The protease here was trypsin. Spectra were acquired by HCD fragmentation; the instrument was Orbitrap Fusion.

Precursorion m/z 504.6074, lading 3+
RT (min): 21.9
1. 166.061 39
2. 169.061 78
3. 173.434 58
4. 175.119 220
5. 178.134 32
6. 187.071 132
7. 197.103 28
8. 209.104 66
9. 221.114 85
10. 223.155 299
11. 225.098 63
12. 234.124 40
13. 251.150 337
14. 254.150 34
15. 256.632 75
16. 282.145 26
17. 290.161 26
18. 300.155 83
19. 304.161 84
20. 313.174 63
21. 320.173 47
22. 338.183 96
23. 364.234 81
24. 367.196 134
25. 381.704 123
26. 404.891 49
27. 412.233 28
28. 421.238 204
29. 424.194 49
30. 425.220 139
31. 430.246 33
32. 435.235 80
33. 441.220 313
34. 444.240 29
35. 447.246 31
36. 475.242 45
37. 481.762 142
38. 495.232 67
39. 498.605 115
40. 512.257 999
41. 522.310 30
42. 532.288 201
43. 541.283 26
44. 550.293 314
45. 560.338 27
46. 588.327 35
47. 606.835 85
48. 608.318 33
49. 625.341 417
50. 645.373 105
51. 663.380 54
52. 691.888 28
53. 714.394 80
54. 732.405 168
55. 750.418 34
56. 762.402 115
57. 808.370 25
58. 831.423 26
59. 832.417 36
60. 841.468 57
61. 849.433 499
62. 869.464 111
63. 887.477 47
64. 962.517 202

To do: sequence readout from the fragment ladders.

A neutral mass of 1510.800 Da follows from the precursor at m/z 504.6074 with charge 3+.

y series, read from the C-terminus, starting from water plus a proton (19.018):
y1 175.119: +156.101 = R
y2 304.161: +129.042 = E
y3 441.220: +137.059 = H
y4 512.257: +71.037 = A
y5 625.341: +113.084 = L/I
y6 762.402: +137.061 = H
y7 849.433: +87.031 = S
y8 962.517: +113.084 = L/I
Subtract the last y ion from the whole peptide (MH+): 549.29 = an open gap

b series, N-terminal residue first, counted from a proton (1.007):
b? 187.071: +186.064 = a gap that fits W, or A + D, or E + G (order open)
b? 300.155: +113.084 = L/I
b? 550.293: +250.138 = a gap that fits H + L/I (order open)
b? 663.380: +113.087 = L/I
b? 750.418: +87.038 = S
b? 887.477: +137.059 = H

Result: {186.064}L{250.138}LSHLAHER, incomplete where a mass is shown. Each L may be isoleucine.

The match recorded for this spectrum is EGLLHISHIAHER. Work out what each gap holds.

186.064 Da is EG, whose residues add up to 186.064.
250.138 Da is LH, whose residues add up to 250.143.
Peptide mass: 1510.800 Da (calculated).

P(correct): 99%
Matched peaks: {"b2-H2O": 169.061, "y1": 175.119, "b2": 187.071, "int(SH-CO)": 197.103, "int(AH)": 209.104, "y3²⁺": 221.114, "int(LH-CO)": 223.155, "int(SH)": 225.098, "int(LH)": 251.150, "y4²⁺": 256.632, "b3-H2O": 282.145, "b3": 300.155, "y2": 304.161, "y5²⁺": 313.174, "int(HIS-H2O)": 320.173, "int(HIS)": 338.183, "int(LLH)": 364.234, "y6²⁺": 381.704, "y10³⁺": 404.891, "y3-NH3": 424.194, "y7²⁺": 425.220, "b8-H2O²⁺": 435.235, "y3": 441.220, "b8²⁺": 444.240, "int(HISH)": 475.242, "y8²⁺": 481.762, "y4-NH3": 495.232, "prec-H2O³⁺": 498.605, "y4": 512.257, "b5-H2O": 532.288, "y9-H2O²⁺": 541.283, "b5": 550.293, "y10²⁺": 606.835, "y5-NH3": 608.318, "y5": 625.341, "b6-H2O": 645.373, "b6": 663.380, "y12²⁺": 691.888, "b7-H2O": 732.405, "b7": 750.418, "y6": 762.402, "y7-H2O": 831.423, "y7": 849.433, "b8-H2O": 869.464, "b8": 887.477, "y8": 962.517}